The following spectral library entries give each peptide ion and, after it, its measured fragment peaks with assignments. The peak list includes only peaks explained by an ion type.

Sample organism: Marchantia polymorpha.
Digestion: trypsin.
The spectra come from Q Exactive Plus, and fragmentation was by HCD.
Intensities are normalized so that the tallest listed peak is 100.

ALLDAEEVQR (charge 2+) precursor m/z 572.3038
(846.3922 100) [y7+], (157.1332 88) [a2+], (959.4749 71) [y8+], (185.1279 70) [b2+],
(731.3658 57) [y6+], (660.3289 27) [y5+], (531.2872 25) [y4+], (229.1176 15) [internal LD],
(175.1185 12) [y1+], (402.2444 11) [y3+], (303.1759 8) [y2+], (201.1226 6) [internal LD-CO],
(199.1795 5) [internal LL-CO], (300.1529 5) [internal LDA], (413.2398 4) [b4+], (298.2117 4) [b3+],
(286.1489 3) [y2-NH3+], (828.3802 3) [y7-H2O+], (941.4601 3) [y8-H2O+], (480.2423 3) [y8++],
(829.3654 3) [y7-NH3+], (429.1953 2) [internal LDAE], (201.0865 2) [internal AE], (642.3240 2) [y5-H2O+],
(385.2146 2) [y3-NH3+], (513.2756 2) [y4-H2O+], (342.2013 2) [internal LLD], (445.1561 2) [internal DAEE],
(227.1743 2) [internal LL], (942.4515 2) [y8-NH3+], (330.1294 2) [internal AEE], (713.3567 2) [y6-H2O+],
(187.0702 2) [internal DA], (563.3010 1) [precursor-H2O++], (366.1859 1) [y6++], (101.0709 1) [Q immonium],
(316.1123 1) [internal DAE], (102.0549 1) [E immonium], (159.0759 1) [internal DA-CO], (357.1774 1) [y6-H2O++],
(484.2766 1) [b5+], (173.0906 1) [internal AE-CO]
Est. probability: 99%

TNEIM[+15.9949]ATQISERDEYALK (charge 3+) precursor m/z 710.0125
(216.0975 100) [b2+], (835.9045 92) [y14++], (345.1398 74) [b3+], (762.3871 63) [y13++],
(803.9056 56) [y14-CH4SO++], (892.4470 44) [y15++], (147.1125 39) [y1+], (860.4487 38) [y15-CH4SO++],
(956.9668 34) [y16++], (924.9681 29) [y16-CH4SO++], (726.8688 29) [y12++], (260.1963 25) [y2+],
(328.1127 24) [b3-NH3+], (129.1022 24) [y1-H2O+], (199.0710 18) [b2-NH3+], (130.0860 17) [y1-NH3+],
(244.0921 16) [internal NE], (947.9590 12) [y16-H2O++], (1110.5383 12) [y9+], (327.1292 12) [b3-H2O+],
(188.1027 12) [a2+], (136.0756 11) [Y immonium], (331.2328 11) [y3+], (494.2956 11) [y4+],
(676.3433 11) [y11++], (623.3398 10) [y5+], (555.7725 10) [y9++], (704.3344 9) [precursor-NH3+++],
(198.0871 8) [b2-H2O+], (215.1387 7) [internal EI-CO], (441.1978 7) [b4-NH3+], (458.2212 7) [b4+],
(827.3984 7) [y14-NH3++], (612.3165 7) [y10++], (1223.6270 7) [y10+], (261.1265 6) [internal IM[+15.9949]],
(219.0793 6) [internal M[+15.9949]A], (102.0551 6) [E immonium], (826.8963 6) [y14-H2O++], (317.1447 6) [a3+],
(753.3844 5) [y13-H2O++], (101.0712 5) [Q immonium], (357.1775 5) [internal NEI], (242.1853 4) [y2-H2O+],
(1013.9803 4) [y17++], (226.0811 4) [internal NE-H2O], (883.4377 3) [y15-H2O++], (191.0845 3) [internal M[+15.9949]A-CO],
(243.1329 3) [internal EI], (1093.5122 3) [y9-NH3+]
Est. probability: 99%

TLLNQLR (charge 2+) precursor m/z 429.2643
(187.1436 100) [a2+], (643.3865 94) [y5+], (530.3035 32) [y4+], (215.1385 27) [b2+],
(175.1186 18) [y1+], (101.0713 10) [Q immonium], (288.2019 6) [y2+], (756.4738 5) [y6+],
(513.2761 4) [y4-NH3+], (416.2628 4) [y3+], (626.3587 3) [y5-NH3+], (158.0922 3) [y1-NH3+],
(356.1912 3) [internal LNQ], (271.1750 3) [y2-NH3+], (112.0868 2) [R-NH3 immonium], (197.1283 2) [b2-H2O+],
(313.6848 2) [y5-NH3++]
Est. probability: 99%

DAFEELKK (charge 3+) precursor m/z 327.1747
(120.0806 100) [F immonium], (159.0759 61) [a2+], (129.1019 51) [y1-H2O+], (314.6855 36) [y5-H2O++],
(249.1224 22) [internal FE-CO], (646.3749 21) [y5+], (517.3325 18) [y4+], (397.2247 17) [y6++],
(147.1122 15) [y1+], (277.1173 13) [internal FE], (275.2069 13) [y2+], (191.1172 11) [internal AF-CO],
(130.0860 11) [y1-NH3+], (187.0708 9) [b2+], (242.1851 9) [internal LK], (388.2906 8) [y3+],
(499.3228 7) [y4-H2O+], (194.6491 6) [y3++], (628.3641 6) [y5-H2O+], (259.0907 5) [internal EE],
(257.1960 5) [y2-H2O+], (102.0551 5) [E immonium], (323.6919 5) [y5++], (250.1650 4) [y4-H2O++],
(406.1588 4) [internal FEE], (241.0815 4) [internal EE-H2O], (500.2702 3) [internal EELK], (258.1804 3) [y2-NH3+],
(219.1120 3) [internal AF], (371.2266 2) [internal ELK], (231.0964 2) [internal EE-CO], (372.1755 1) [internal EEL],
(169.0601 1) [b2-H2O+], (101.1073 1) [K immonium], (432.7418 1) [y7++], (793.4394 1) [y6+]
Est. probability: 99%

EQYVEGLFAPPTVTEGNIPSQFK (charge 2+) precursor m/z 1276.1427
(1514.7828 100) [y14+], (606.3237 28) [y5+], (1585.8171 18) [y15+], (757.8942 12) [y14++],
(1037.4935 12) [b9+], (1732.8868 12) [y16+], (403.1604 11) [b3-H2O+], (502.2292 9) [b4-H2O+],
(1120.5601 9) [y10+], (258.1078 9) [b2+], (819.3812 9) [b7+], (421.1702 8) [b3+],
(890.4670 8) [y8+], (966.4520 7) [b8+], (688.2923 6) [b6-H2O+], (1417.7336 6) [y13+],
(1019.4934 6) [b9-H2O+], (801.3756 6) [b7-H2O+], (520.2390 5) [b4+], (136.0751 5) [Y immonium],
(1497.7659 4) [y14-NH3+], (1496.7535 3) [y14-H2O+], (1903.0051 3) [y18+], (719.4117 3) [y6+],
(706.3096 3) [b6+], (286.1397 3) [internal VEG], (631.2712 3) [b5-H2O+], (802.3636 3) [b7-NH3+],
(1009.4938 3) [a9+], (240.0968 3) [b2-H2O+], (948.4425 3) [b8-H2O+], (1320.6902 3) [y12+],
(649.2784 3) [b5+], (588.3066 3) [y5-H2O+], (1219.6439 3) [y11+], (229.1191 2) [internal VE],
(263.1395 2) [internal YV], (300.1568 2) [internal EGL], (120.0816 2) [F immonium], (318.1808 2) [internal GLF],
(374.1728 2) [internal YVE-H2O], (294.1820 2) [y2+], (625.3218 2) [internal PPTVTE], (1845.9814 2) [y17+],
(235.1448 2) [internal YV-CO], (392.1835 2) [internal YVE], (496.2798 2) [internal PPTVT], (833.4558 2) [y7+],
(2032.0459 1) [y19+], (395.2305 1) [internal PPTV]
Est. probability: 99%